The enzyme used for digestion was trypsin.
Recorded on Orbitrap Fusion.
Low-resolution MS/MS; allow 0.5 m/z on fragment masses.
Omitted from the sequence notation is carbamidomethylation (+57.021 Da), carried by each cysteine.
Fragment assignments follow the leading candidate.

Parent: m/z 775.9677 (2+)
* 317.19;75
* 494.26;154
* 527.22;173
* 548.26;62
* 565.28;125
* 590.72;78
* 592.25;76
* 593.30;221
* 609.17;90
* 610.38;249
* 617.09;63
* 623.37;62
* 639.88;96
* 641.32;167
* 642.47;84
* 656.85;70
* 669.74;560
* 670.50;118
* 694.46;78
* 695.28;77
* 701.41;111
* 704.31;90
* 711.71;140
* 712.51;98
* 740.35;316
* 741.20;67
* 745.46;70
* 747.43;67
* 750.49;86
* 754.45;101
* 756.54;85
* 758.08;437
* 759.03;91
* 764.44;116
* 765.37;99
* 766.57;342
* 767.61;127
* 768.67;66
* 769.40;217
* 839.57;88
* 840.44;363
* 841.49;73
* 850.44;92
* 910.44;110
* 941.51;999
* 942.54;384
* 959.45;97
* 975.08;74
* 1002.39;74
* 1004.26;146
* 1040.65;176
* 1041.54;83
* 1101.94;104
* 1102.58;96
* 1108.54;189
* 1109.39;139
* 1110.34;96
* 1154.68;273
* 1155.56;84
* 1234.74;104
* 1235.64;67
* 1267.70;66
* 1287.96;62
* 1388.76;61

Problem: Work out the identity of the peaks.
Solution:
  317.19 y_3
  494.26 b_5-17
  527.22 y_5
  592.25 b_6-18
  593.30 b_6-17
  610.38 b_6
  623.37 y_6-18
  641.32 y_6
  642.47 y_6 iso1
  754.45 a_8
  764.44 b_8-18
  766.57 precursor-18^2
  769.40 y_8
  839.57 b_9
  840.44 y_9
  841.49 y_9 iso1
  910.44 b_10
  941.51 y_10
  942.54 y_10 iso1
  1040.65 y_11
  1041.54 y_11 iso1
  1154.68 y_12
  1155.56 y_12 iso1
  1234.74 b_13
  1235.64 b_13 iso1
  1267.70 y_13

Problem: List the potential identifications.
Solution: LGLLNVTAGANPIAVK - near certain

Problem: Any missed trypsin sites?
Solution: No missed sites.

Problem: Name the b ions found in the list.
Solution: b6, b9, b10 and b13.